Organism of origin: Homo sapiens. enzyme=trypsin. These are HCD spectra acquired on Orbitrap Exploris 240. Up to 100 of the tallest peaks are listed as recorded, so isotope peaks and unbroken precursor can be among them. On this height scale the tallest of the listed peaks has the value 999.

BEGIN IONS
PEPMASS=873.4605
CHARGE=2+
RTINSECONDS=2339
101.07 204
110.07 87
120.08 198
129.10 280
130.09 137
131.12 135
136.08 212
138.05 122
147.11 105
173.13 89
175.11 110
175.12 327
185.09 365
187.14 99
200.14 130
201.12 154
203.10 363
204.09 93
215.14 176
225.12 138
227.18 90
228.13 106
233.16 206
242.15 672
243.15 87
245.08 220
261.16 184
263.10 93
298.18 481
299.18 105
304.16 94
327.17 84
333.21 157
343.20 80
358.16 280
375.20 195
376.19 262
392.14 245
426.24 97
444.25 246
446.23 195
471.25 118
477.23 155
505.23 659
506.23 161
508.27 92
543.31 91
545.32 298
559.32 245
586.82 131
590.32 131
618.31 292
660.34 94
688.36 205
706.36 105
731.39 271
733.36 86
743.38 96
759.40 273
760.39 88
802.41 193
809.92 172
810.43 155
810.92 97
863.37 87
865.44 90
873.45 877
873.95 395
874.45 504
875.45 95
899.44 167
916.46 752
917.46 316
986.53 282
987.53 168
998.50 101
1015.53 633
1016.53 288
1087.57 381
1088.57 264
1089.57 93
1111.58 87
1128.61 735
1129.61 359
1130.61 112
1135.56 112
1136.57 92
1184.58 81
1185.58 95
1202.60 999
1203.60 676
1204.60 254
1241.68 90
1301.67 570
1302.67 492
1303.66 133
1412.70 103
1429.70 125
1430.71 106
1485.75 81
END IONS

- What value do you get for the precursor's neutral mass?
  1744.906 Da [(m/z − 1.00728) × 2].

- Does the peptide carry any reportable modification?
  No, there is none to report.

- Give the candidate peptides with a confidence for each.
  IFDEILVNAADNKQR
Match confidence: 99%

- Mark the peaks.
  immonium Q (101.07), immonium F (120.08), y1 (175.12), a2 (233.16), b2 (261.16), internal DEI (358.16), b3 (376.19), internal FDE (392.14), internal DEIL (471.25), a4 (477.23), b4 (505.23), b4 isotope (506.23), y9++ (508.27), y4 (545.32), a5 (590.32), b5 (618.31), y5 (660.34), b6 (731.39), y13++ (743.38), y7 (802.41), y8-NH3 (899.44), y8 (916.46), y8 isotope (917.46), b9-NH3 (998.50), b9 (1015.53), b9 isotope (1016.53), y10-NH3 (1111.58), y10 (1128.61), y10 isotope (1129.61), y10 2nd isotope (1130.61), b11-NH3 (1184.58), b11-NH3 isotope (1185.58), y11 (1241.68), y13 (1485.75)
Further peaks fit a co-eluting peptide: TTLQVDTLNAELAAER [z=2] - b2 (203.10), y2 (304.16), y3 (375.20), b4 (444.25), y4 (446.23), b5 (543.31), y5 (559.32), y6 (688.36), y7 (759.40), y9 (986.53), y10 (1087.57), y11 (1202.60), y12 (1301.67)